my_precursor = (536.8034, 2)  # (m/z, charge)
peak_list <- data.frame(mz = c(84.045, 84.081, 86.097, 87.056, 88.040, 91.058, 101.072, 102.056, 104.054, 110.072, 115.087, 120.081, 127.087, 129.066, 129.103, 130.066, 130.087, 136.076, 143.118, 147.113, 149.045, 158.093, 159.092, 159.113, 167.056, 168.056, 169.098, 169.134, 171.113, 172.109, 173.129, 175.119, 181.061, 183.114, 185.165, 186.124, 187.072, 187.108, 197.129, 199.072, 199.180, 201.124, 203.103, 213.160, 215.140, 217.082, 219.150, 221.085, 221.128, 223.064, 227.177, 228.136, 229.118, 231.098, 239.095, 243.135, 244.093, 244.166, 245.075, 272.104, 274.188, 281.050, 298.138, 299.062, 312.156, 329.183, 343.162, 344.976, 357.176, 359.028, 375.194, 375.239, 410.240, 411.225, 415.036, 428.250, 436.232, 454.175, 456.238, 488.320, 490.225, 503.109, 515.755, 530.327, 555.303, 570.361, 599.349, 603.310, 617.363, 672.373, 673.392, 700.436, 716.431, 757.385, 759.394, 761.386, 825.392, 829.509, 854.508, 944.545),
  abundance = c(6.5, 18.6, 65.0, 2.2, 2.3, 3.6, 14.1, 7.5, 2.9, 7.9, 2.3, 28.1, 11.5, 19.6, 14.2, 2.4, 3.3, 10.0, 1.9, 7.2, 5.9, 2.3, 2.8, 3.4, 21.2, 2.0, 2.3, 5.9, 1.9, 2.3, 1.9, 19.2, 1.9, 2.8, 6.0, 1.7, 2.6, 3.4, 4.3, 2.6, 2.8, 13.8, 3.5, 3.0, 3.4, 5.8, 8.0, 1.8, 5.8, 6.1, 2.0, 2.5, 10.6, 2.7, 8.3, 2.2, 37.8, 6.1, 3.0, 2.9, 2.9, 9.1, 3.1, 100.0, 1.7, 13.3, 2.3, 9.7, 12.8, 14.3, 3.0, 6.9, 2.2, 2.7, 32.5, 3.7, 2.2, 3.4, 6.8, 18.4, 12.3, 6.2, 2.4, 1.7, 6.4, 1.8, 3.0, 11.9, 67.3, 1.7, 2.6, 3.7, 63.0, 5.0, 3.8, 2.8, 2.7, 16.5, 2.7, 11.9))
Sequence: GADLVELTVR
Assignment confidence: 99%
Elemental formula: C46H81N13O16
Theoretical neutral mass: 1071.5924 Da
Mass error: -0.2 ppm
Explained intensity: 42%
Bonds covered: 8 of 9
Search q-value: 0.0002
Protein match: Glutamyl-Q tRNA(Asp) synthetase (gluQRS, A0A7H8U8T1)
Organism: Enterobacter cloacae
Measured neutral mass: 1071.592 Da
Fragment ions:
84.045 → E-H2O immonium
86.097 → L/I immonium
88.040 → D immonium
101.072 → a2
102.056 → E immonium
129.066 → b2
158.093 → y1-NH3
175.119 → y1
244.093 → b3
274.188 → y2
329.183 → a4
357.176 → b4
375.239 → y3
488.320 → y4
599.349 → y5-H2O
617.363 → y5
716.431 → y6
829.509 → y7
944.545 → y8

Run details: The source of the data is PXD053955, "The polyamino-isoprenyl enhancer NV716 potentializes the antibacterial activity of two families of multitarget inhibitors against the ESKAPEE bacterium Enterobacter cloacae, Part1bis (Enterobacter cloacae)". Taxon: Enterobacter cloacae. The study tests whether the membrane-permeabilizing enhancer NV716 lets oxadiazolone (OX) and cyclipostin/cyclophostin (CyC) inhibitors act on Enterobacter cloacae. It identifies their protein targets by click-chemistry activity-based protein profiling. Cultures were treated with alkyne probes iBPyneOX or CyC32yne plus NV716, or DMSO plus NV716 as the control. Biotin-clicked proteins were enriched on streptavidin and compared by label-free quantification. The sample: strain: ATCC 23355; material: cell lysate; extract: streptavidin enrichment of click-labelled proteins. Digestion was done with trypsin. Spectra from Q Exactive Plus. Fragment peaks have been charge-reduced to 1+ wherever their charge could be determined.